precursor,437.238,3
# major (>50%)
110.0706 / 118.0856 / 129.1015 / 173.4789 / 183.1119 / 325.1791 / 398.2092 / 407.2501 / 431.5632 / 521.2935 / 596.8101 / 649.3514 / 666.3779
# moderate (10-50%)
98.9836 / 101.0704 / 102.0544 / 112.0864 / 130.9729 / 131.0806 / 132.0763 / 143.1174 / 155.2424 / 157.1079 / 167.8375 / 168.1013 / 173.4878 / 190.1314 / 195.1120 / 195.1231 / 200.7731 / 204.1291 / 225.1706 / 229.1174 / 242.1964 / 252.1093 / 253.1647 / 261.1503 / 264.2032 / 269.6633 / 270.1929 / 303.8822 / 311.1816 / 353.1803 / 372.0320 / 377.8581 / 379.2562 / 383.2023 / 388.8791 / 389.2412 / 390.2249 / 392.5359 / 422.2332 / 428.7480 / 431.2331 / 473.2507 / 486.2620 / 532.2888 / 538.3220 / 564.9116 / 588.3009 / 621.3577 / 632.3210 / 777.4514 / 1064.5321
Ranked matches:
1. RLHNQKTGQEV | near certain, 99%
Modified residues: none; Formula: C54H92N20O18; Monoisotopic mass: 1308.6898 Da; Share of listed intensity explained: 53%; Bonds covered: 7 of 10; Protein: Dolichyl-diphosphooligosaccharide--protein glycosyltransferase subunit 2 (RPN2, P04844)
Peak annotations: 118.0856 (y_1) | 270.1929 (b_2) | 407.2501 (b_3) | 204.1291 (b_3^2) | 521.2935 (b_4) | 261.1503 (b_4^2) | 649.3514 (b_5) | 325.1791 (b_5^2) | 777.4514 (b_6) | 532.2888 (b_9^2) | 596.8101 (b_10^2) | 229.1174 (y_2-H2O) | 253.1647 (b_2-NH3) | 389.2412 (b_3-H2O) | 390.2249 (b_3-NH3) | 195.1231 (b_3-H2O^2) | 632.3210 (b_5-NH3) | 588.3009 (b_10-NH3^2) | 242.1964 (a_2) | 379.2562 (a_3) | 621.3577 (a_5) | 431.2331 (precursor-H2O^3) | 431.5632 (precursor-NH3^3) | 252.1093 (internal HN) | 101.0704 (imm(Q)) | 102.0544 (imm(E)) | 110.0706 (imm(H)) | 112.0864 (imm(R-NH3))

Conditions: The sample was taken from Homo sapiens. Recorded for this sample: run type: fraction series; strain: SK-N-MC expressing HLA-A*02:01; material: cells; health: Ewing sarcoma; treatment: interferon gamma; dose: 100 IU/mL; time: 24 h; extract: HLA class I peptides (bb7.2 immunoprecipitation); fraction: 8. Keep in mind that nobody digested this sample with a protease before measuring it. Instrument used: Orbitrap Fusion. Fragmentation used: HCD.